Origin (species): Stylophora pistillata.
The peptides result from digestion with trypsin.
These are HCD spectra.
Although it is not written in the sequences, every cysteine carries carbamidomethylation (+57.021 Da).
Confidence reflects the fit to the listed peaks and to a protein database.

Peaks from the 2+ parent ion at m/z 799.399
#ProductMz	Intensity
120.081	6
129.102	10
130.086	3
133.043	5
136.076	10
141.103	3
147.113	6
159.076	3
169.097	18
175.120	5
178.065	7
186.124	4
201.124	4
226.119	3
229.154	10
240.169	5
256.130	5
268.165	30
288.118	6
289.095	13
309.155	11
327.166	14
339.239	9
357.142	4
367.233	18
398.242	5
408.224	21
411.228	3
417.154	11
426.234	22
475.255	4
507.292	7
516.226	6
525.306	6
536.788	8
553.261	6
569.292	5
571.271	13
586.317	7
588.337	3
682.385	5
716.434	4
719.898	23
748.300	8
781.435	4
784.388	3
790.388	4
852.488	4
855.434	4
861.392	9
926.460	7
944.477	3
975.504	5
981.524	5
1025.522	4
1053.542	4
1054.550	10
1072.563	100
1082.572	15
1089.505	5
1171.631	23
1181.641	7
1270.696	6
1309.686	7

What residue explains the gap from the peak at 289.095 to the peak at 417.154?
Observed 128.059, residue mass 128.059, matched to glutamine (Q).

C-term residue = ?
Residue: lysine (K).

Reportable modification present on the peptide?
No.

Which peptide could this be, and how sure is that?
- CQQVTEAVLSATYK: 99%

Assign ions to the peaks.
147.113: y1, 411.228: y3, 569.292: y5, 682.385: y6, 781.435: y7, 852.488: y8, 981.524: y9, 1082.572: y10, 1181.641: y11, 1309.686: y12, 289.095: b2, 417.154: b3, 516.226: b4, 129.102: y1-18, 130.086: y1-17, 133.043: a1, 790.388: precursor-18^2, 136.076: imm. Y